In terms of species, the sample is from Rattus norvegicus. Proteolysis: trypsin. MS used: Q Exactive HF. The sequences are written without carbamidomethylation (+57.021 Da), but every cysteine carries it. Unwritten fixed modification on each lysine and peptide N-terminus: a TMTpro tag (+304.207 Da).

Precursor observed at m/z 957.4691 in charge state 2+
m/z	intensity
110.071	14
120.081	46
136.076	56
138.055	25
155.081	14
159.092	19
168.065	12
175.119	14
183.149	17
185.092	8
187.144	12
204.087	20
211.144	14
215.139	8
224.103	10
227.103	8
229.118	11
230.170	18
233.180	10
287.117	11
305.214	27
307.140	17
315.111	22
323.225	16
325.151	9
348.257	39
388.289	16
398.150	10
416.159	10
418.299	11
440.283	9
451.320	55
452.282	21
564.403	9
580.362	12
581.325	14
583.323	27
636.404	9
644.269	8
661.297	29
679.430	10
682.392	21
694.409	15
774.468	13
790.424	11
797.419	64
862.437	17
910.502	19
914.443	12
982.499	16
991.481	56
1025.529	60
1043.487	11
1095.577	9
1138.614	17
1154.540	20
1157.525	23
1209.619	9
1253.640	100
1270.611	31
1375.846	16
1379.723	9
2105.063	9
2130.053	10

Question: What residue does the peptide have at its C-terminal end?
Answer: Asparagine (N).

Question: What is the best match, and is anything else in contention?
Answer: FMVDIDLDPGCTLN
Match probability: 99%
Could also be: n/a

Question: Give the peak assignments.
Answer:
1253.640 → b8
797.419 → b4
1025.529 → b6
120.081 → F immonium
661.297 → y6
305.214 → tag ion
583.323 → b2
315.111 → internal PGC
452.282 → b1
682.392 → b3
910.502 → b5
1138.614 → b7
229.118 → y2-NH3
416.159 → internal PGCT
644.269 → y6-NH3

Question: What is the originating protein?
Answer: Threonine--tRNA ligase 1, cytoplasmic (Tars1, Q5XHY5), residues 618 to 631; the same sequence is also encoded elsewhere (other genes: 1).

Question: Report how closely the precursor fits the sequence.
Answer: With a calculated m/z of 957.4690, the error comes to +0.1 ppm.